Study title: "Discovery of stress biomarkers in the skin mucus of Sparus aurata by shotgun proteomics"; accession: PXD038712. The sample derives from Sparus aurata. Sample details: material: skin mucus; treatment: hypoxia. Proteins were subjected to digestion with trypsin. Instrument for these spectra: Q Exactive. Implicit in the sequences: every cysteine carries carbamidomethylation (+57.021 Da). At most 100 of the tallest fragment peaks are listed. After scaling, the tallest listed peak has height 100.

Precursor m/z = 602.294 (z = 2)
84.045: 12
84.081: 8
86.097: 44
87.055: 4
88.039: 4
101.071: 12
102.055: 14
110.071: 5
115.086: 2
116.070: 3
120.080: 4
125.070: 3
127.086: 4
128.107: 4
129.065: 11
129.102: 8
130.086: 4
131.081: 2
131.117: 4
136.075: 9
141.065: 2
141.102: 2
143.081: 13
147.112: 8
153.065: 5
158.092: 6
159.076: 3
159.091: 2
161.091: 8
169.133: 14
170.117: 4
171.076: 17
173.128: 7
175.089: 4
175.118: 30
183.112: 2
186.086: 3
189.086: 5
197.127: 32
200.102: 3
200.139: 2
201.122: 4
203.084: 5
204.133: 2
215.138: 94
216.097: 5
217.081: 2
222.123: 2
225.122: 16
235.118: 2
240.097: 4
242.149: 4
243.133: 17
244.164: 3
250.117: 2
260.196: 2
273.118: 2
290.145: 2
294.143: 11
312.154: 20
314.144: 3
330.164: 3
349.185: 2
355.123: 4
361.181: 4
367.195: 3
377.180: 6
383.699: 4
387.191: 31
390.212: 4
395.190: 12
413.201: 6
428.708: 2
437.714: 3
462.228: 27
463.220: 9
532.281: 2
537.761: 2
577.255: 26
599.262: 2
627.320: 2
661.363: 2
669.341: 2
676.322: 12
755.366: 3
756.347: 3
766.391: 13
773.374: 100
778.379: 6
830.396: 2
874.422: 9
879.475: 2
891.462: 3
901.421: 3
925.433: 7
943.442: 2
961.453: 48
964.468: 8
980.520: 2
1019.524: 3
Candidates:
1. EISTPVDTADR [99%]
Molecular formula: C49H82N14O21
Intensity explained: 69%
Backbone bonds with an ion: 9 of 10
From protein: T-complex protein 1 subunit gamma (CCT3, A0A671URF2)
Protein positions: 138-148
Organism: Sparus aurata
Precursor neutral mass: 1202.573 Da
Order not shown by the fragments: E1-I2
Peak labels:
84.045,imm E-H2O
86.097,imm L/I
88.039,imm D
102.055,a(1)
158.092,y(1)-NH3
161.091,internal ST-CO
169.133,internal PV-CO
171.076,internal ST-H2O
173.128,internal IS-CO
175.118,y(1)
183.112,internal IS-H2O
189.086,internal ST
197.127,internal PV
201.122,internal IS
215.138,a(2)
217.081,internal DT
225.122,b(2)-H2O
243.133,b(2)
273.118,y(2)-NH3
290.145,y(2)
312.154,b(3)-H2O
330.164,b(3)
361.181,y(3)
387.191,y(7)++
413.201,b(4)-H2O
428.708,y(8)-H2O++
437.714,y(8)++
462.228,y(4)
577.255,y(5)
599.262,internal PVDTAD
676.322,y(6)
755.366,y(7)-H2O
756.347,y(7)-NH3
773.374,y(7)
874.422,y(8)
943.442,y(9)-H2O
961.453,y(9)